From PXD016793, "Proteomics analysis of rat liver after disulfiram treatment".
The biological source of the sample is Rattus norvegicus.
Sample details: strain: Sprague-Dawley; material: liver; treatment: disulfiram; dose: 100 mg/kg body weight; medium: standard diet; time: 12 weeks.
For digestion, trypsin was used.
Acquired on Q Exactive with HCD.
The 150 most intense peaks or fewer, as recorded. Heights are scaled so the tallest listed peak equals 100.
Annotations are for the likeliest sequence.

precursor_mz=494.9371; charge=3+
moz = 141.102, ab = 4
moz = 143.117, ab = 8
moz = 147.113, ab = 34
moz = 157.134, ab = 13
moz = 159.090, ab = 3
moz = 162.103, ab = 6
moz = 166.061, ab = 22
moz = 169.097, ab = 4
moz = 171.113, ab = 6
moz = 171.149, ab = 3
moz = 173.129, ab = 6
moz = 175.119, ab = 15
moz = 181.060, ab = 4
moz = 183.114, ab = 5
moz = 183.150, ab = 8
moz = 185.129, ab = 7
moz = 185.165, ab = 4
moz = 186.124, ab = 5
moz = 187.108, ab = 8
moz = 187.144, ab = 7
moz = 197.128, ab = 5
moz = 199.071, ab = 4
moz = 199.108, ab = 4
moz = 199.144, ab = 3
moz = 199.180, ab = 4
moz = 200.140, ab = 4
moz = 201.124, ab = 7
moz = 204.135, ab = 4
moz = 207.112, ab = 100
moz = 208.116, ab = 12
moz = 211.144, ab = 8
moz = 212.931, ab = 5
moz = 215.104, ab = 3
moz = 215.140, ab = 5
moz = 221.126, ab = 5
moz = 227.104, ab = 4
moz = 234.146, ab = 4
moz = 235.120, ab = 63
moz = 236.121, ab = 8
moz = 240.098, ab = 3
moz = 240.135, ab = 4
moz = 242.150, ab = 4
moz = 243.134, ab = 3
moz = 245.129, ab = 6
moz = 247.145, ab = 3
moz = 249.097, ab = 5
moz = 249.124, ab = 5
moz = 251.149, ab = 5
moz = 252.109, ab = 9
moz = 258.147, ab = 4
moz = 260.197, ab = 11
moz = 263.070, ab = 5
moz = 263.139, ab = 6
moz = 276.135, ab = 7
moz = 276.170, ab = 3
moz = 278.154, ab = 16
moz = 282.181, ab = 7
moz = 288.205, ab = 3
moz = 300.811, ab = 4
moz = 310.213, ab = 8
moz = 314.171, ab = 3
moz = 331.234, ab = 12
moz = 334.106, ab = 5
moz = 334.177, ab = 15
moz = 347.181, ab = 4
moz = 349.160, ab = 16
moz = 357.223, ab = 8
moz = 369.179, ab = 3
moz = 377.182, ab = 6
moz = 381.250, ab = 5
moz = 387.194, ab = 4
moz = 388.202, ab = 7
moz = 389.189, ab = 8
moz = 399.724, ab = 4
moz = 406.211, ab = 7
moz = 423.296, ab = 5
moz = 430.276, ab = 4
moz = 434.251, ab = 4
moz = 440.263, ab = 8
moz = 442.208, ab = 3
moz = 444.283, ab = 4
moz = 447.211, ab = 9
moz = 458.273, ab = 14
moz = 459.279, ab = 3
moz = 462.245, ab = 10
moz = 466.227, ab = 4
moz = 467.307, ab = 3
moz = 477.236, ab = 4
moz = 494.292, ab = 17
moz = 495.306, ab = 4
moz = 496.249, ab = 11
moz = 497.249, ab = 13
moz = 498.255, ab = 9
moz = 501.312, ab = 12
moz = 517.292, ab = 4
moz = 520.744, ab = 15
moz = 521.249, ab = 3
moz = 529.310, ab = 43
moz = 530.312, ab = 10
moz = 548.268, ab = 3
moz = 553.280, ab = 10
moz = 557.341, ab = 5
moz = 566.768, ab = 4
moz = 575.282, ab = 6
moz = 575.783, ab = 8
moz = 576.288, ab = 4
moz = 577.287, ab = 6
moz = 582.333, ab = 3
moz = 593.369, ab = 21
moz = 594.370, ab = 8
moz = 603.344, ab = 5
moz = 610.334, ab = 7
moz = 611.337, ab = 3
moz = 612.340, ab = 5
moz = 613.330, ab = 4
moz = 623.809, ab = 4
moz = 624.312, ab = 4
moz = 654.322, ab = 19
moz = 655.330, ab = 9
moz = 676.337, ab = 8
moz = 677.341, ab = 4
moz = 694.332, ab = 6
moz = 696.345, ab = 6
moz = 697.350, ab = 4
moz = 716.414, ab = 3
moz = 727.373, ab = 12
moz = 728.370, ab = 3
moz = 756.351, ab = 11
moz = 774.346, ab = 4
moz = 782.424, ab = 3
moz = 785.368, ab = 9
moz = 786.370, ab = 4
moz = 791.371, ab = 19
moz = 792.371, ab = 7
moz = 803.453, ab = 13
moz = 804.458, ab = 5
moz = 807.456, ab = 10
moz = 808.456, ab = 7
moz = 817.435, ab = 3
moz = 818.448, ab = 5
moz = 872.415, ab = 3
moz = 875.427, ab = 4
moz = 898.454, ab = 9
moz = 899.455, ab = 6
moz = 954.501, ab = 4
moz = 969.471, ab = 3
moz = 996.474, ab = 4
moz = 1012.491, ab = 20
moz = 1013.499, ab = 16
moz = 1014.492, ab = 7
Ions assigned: 147.11: y1 +K, 260.20: y2 +L, 331.23: y3 +A, 593.37: y5 +VY, 807.46: y7 +DV, 954.50: y8 +M[+15.9949], 613.33: y11++ +VTA, 258.15: b2 +KT[+27.9949], 676.34: b6, 791.37: b7 +D, 240.14: b2-H2O, 612.34: b6-CH4SO, 774.35: b7-NH3, 872.42: b8-H2O, 594.37: y5 iso1, 677.34: b6 iso1, 792.37: b7 iso1, 808.46: y7 iso1
Proposed peptides:
- KT[+27.9949]VTAM[+15.9949]DVVYALK, probability 0.10
- K[+27.9949]TVTAM[+15.9949]DVVYALK, probability 0.05
- [+27.9949]-KTVTAM[+15.9949]DVVYALK, probability 0.05
The peaks do not settle the modification site.